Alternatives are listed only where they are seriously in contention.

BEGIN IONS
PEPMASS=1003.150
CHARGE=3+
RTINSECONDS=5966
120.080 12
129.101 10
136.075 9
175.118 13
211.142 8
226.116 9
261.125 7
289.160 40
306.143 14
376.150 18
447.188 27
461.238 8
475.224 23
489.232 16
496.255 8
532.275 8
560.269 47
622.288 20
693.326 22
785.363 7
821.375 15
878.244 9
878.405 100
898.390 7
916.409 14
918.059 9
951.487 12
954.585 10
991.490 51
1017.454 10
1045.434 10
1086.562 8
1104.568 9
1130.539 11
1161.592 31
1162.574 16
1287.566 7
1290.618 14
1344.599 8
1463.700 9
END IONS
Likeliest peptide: IM[Oxidation]DLAPQMTLSEEELEGILGQAFADNR, very high
PTMs: oxidation on M2; Molecular formula: C128H207N33O46S2; Intensity explained: 79%; Backbone bonds with an ion: 18 of 26; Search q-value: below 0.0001; Protein's organism: Marchantia polymorpha; Precursor neutral mass: 3006.428 Da; Stretches of unproven order: I1-M2, P6-M8, S11-L15, A24-D25
Fragment matches: y1 = 175.118 | y2 = 289.160 | y4 = 475.224 | y5 = 622.288 | y6 = 693.326 | y7 = 821.375 | y8 = 878.405 | y9 = 991.490 | y9^2 = 496.255 | y10 = 1104.568 | y11 = 1161.592 | y12 = 1290.618 | b2 = 261.125 | b3 = 376.150 | b4 = 489.232 | b5 = 560.269 | b8 = 916.409 | b9 = 1017.454 | b10 = 1130.539 | y10-H2O = 1086.562 | a4 = 461.238 | a5 = 532.275 | internal PQ = 226.116 | internal M[Oxidation]DLA = 447.188 | imm. F = 120.080

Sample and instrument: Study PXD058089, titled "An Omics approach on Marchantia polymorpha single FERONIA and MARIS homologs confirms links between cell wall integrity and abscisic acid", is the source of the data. The biological material was derived from Marchantia polymorpha. Sample details: run type: fraction series; material: thallus with rhizoids; pooled conditions: Tak-1, Tak-2, Mpfer-1, Mpmri-1; extract: strong cation exchange fractionation; fraction: SCX fraction 8. Digestion was done with trypsin. These are HCD spectra acquired on Q Exactive Plus.